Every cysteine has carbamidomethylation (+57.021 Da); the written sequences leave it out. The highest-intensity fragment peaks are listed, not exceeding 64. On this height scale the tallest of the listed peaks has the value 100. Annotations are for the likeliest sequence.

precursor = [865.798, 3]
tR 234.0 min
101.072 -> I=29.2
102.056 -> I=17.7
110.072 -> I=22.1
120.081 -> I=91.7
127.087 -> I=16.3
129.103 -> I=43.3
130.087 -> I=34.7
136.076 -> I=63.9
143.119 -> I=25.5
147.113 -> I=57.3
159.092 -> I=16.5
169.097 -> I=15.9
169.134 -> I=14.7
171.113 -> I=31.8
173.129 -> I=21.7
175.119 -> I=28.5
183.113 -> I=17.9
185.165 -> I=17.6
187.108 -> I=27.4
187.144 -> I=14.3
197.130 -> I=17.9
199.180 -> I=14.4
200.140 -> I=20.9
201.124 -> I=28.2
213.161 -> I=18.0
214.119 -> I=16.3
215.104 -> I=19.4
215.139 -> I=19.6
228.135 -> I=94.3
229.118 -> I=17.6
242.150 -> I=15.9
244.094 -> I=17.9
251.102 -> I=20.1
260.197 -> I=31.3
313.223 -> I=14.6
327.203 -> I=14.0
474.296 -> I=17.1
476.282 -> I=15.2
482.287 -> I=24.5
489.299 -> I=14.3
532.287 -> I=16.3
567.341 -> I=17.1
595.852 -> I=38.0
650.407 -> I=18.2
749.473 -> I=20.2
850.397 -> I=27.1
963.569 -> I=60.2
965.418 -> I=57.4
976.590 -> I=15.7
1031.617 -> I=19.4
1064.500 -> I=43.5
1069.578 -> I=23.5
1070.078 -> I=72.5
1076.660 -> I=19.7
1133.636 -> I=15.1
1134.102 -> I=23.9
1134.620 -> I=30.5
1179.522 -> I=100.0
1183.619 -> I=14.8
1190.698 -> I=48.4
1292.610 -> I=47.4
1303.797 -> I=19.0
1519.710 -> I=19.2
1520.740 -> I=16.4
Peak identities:
y1: 147.113
y2: 260.197
y4: 474.296
y7: 850.397
y8: 965.418
y9: 1064.500
y10: 1179.522
y11: 1292.610
b2: 215.104
b9: 963.569
b9 2+: 482.287
b10: 1076.660
b11 2+: 567.341
b12: 1190.698
b12 2+: 595.852
y1-H2O: 129.103
y1-NH3: 130.087
y21-NH3 2+: 1134.102
a2: 187.108
internal-IGG: 228.135
internal-VIGG: 327.203
internal-PSRLPV: 650.407
Imm-E: 102.056
First choice: VN(+0.98)PSRLPVVIGGLLDVDCSEDVIK [99%]
Formula: C113H191N29O38S | Source protein: Clathrin heavy chain 1 (CLTC, Q00610) | Position in protein: 807-830 | Taxon: Homo sapiens | Neutral mass: 2594.372 Da | Order not shown by the fragments: V1-N2, P3-V9, C18-E20, D21-V22

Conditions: This sample is of Homo sapiens origin. Conditions of this sample: material: cells; extract: HLA class I bound peptides (immunoprecipitation); fraction: SCX fraction 2. The fragmentation method was HCD.